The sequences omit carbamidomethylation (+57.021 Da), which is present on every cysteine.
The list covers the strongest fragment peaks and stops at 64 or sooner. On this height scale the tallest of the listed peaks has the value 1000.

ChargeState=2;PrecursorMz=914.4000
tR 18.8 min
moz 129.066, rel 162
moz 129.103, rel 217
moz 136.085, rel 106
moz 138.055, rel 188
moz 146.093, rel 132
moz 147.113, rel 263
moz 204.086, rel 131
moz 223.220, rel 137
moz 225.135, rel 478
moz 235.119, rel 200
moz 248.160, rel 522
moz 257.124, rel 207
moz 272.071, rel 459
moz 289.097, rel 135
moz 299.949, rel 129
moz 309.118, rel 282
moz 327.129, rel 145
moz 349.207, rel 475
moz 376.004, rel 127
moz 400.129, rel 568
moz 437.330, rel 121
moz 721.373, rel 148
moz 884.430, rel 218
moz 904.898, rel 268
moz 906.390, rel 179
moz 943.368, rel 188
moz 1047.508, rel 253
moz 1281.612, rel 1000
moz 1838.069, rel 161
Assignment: ECQQPHYYGSEVTTK via the M+1 peak
Confidence: good
Other possibilities: ECQQ[Deamidated]PHYYGSEVTTK (speculative)
The extra dalton could be deamidation or an isotope peak.
Modifications: only the fixed ones
Elemental formula: C78H115N21O28S
Bonds covered: 7 of 14
Protein match: Urokinase-type plasminogen activator (PLAU, P00749)
Protein positions: 344-358
Organism: Homo sapiens
Order taken from the database: E1-Q4, P5-H6, G9-V12
Ions assigned under the best match:
y(1)-H2O	129.103
y(1)	147.113
internal-PH	235.119
y(2)	248.160
internal-QQ	257.124
b(2)-H2O	272.071
internal-CQ	289.097
y(3)	349.207
b(3)-H2O	400.129
y(7)	721.373
y(8)	884.430
parent-H2O++	904.898
b(7)	943.368
y(9)	1047.508
y(11)	1281.612

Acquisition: The biological material was derived from Homo sapiens. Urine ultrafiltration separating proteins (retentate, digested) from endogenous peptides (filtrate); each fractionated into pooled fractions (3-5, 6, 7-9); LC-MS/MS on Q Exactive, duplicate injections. Fragmented by HCD.